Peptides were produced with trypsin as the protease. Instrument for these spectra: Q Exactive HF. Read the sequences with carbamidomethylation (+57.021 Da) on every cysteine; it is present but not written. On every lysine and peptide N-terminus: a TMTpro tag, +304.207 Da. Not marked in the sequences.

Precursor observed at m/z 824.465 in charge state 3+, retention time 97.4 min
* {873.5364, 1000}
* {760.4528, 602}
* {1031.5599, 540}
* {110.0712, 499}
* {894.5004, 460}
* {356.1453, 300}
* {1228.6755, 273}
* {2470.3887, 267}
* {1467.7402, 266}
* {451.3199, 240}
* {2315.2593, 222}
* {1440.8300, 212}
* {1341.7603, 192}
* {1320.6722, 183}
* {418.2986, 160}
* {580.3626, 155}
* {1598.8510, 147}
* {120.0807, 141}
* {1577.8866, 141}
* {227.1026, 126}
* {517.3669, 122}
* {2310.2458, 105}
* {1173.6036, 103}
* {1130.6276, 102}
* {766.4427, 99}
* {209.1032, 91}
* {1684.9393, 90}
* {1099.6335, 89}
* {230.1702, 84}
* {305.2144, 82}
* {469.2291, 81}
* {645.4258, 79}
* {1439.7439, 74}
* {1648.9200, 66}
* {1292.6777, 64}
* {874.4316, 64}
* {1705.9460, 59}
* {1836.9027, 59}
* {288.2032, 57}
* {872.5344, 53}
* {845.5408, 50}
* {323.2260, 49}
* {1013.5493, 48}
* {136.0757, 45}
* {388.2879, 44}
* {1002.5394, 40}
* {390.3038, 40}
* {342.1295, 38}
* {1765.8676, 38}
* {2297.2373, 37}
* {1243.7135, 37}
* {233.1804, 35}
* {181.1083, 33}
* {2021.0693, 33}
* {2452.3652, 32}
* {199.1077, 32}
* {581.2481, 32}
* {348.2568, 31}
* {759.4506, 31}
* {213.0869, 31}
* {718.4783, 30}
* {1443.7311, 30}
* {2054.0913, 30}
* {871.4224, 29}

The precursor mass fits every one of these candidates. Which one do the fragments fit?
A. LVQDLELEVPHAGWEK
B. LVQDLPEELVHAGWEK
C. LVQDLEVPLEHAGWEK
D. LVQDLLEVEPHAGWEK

Selected: B, LVQDLPEELVHAGWEK. b and y ions matched to peaks: 17 for A, 22 for B, 17 for C and 17 for D.

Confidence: 99%
Labelled peaks:
- 110.0712: imm(H)
- 181.1083: internal-HA-CO
- 199.1077: internal-PE-CO
- 209.1032: internal-HA
- 227.1026: internal-PE
- 305.2144: whole tag
- 356.1453: internal-PEE
- 390.3038: a1+
- 418.2986: b1+
- 451.3199: y1+
- 469.2291: internal-LPEE
- 517.3669: b2+
- 580.3626: y2+
- 645.4258: b3+
- 760.4528: b4+
- 766.4427: y3+
- 845.5408: a5+
- 873.5364: b5+
- 894.5004: y5+
- 1013.5493: y6-H2O+
- 1031.5599: y6+
- 1099.6335: b7+
- 1130.6276: y7+
- 1228.6755: b8+
- 1243.7135: y8+
- 1341.7603: b9+
- 1440.8300: b10+
- 1577.8866: b11+
- 1598.8510: y11+
- 1648.9200: b12+
- 1705.9460: b13+
- 2021.0693: b15+
- 2054.0913: y15+